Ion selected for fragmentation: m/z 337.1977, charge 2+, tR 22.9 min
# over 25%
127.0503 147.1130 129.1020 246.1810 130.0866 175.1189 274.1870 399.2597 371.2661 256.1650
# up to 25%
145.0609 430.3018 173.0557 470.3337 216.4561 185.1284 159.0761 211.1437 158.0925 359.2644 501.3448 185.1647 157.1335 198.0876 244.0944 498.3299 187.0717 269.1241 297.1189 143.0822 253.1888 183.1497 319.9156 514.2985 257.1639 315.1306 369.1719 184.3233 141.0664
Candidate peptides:
1. GDAAIVK | 0.98
Mods: none
Elemental formula: C29H52N8O10
Precursor error: +0.3 ppm
Matched intensity: 41%
Neutral mass: 672.381 Da
Stretches of unproven order: G1-D2
Fragment ions: 129.1020 y1-H2O, 130.0866 y1-NH3, 145.0609 a2, 147.1130 y1, 173.0557 b2, 244.0944 b3, 246.1810 y2, 256.1650 int(AAI), 297.1189 b4-H2O, 315.1306 b4, 359.2644 y3, 430.3018 y4, 501.3448 y5

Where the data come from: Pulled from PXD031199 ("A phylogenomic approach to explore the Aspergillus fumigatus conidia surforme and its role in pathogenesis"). enzyme=trypsin. Mass spectrometer used: Q Exactive HF.